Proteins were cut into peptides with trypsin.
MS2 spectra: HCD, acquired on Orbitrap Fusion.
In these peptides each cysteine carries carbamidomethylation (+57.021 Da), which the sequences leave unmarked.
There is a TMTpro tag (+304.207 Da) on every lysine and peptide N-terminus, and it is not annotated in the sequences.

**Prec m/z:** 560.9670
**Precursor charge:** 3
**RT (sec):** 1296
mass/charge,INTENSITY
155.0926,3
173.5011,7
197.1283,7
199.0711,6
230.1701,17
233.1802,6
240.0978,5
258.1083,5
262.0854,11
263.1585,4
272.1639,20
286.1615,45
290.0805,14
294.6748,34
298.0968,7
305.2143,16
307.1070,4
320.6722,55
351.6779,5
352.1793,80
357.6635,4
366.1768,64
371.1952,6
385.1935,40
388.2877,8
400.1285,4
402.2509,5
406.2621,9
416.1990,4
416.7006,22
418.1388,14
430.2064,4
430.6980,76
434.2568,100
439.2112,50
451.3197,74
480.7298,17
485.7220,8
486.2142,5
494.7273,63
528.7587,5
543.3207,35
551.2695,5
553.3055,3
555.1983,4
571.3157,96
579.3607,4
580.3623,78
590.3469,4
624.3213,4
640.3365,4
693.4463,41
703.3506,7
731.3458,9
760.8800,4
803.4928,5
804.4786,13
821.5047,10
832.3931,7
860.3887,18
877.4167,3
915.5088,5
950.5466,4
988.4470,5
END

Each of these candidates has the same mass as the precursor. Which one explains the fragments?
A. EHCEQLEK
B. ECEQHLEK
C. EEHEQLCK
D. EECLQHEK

Answer A: EHCEQLEK. A count of matched b and y ions gives 16 for A, 8 for B, 3 for C and 5 for D.

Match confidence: confident, 99%
Peaks accounted for:
240.0978 → int(EQ-H2O)
258.1083 → int(EQ)
262.0854 → int(CE-CO)
286.1615 → b2(2+)
290.0805 → int(CE)
298.0968 → int(HC)
305.2143 → cleaved tag
366.1768 → b3(2+)
371.1952 → int(EQL)
400.1285 → int(CEQ-H2O)
402.2509 → y4-H2O(2+)
406.2621 → a1
418.1388 → int(CEQ)
430.6980 → b4(2+)
434.2568 → b1
451.3197 → y1
485.7220 → b5-H2O(2+)
486.2142 → b5-NH3(2+)
494.7273 → b5(2+)
543.3207 → a2
551.2695 → b6(2+)
553.3055 → b2-H2O
555.1983 → int(HCEQ)
571.3157 → b2
580.3623 → y2
624.3213 → y7(2+)
693.4463 → y3
703.3506 → a3
731.3458 → b3
803.4928 → y4-H2O
804.4786 → y4-NH3
821.5047 → y4
832.3931 → a4
860.3887 → b4
950.5466 → y5
988.4470 → b5